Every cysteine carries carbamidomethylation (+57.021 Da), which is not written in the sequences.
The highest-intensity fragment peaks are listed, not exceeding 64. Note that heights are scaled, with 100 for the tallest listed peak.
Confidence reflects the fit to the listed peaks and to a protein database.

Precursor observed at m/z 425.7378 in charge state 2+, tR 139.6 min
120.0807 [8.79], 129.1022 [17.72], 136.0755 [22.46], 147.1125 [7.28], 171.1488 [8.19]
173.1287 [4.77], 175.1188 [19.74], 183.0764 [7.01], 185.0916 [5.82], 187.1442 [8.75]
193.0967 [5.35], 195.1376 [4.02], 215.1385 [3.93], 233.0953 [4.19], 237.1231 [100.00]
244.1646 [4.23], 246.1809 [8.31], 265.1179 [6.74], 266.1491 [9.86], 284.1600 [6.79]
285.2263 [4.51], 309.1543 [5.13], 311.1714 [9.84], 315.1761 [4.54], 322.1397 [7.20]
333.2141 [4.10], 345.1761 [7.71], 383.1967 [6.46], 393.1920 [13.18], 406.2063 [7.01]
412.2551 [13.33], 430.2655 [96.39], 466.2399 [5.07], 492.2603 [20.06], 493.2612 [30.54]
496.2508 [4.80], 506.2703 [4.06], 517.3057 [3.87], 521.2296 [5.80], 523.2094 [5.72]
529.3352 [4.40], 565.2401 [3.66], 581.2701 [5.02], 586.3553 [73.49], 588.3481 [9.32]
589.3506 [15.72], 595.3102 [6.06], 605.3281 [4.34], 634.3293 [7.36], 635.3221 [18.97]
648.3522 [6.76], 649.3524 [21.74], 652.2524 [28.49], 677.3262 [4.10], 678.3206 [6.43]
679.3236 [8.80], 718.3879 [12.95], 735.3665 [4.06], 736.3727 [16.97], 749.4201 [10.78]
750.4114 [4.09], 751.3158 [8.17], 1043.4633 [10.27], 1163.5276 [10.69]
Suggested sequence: TYGVPSVK
How sure: firm
Bonds covered: 7 of 7 | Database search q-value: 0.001 | From protein: Ribosomal RNA small subunit methyltransferase A (rsmA, A0A6N2QYU1) | Position in protein: 191-198 | Measured neutral mass: 849.461 Da
Marked peaks: 129.1022 -> y1-H2O, 136.0755 -> immonium Y, 147.1125 -> y1, 185.0916 -> int PS, 237.1231 -> a2, 246.1809 -> y2, 265.1179 -> b2, 266.1491 -> int VPS-H2O, 284.1600 -> int VPS, 322.1397 -> b3, 333.2141 -> y3, 412.2551 -> y4-H2O, 430.2655 -> y4, 529.3352 -> y5, 586.3553 -> y6, 749.4201 -> y7

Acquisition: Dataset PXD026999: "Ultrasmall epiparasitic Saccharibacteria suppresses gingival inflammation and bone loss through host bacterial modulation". Sampled organism(s): Schaalia odontolytica. Sample conditions: material: cell wall; medium: brain heart infusion (BHI) broth; time: 24 h growth; extract: mutanolysin-released cell wall proteins. Enzyme: trypsin. Analysis was carried out on Orbitrap Fusion.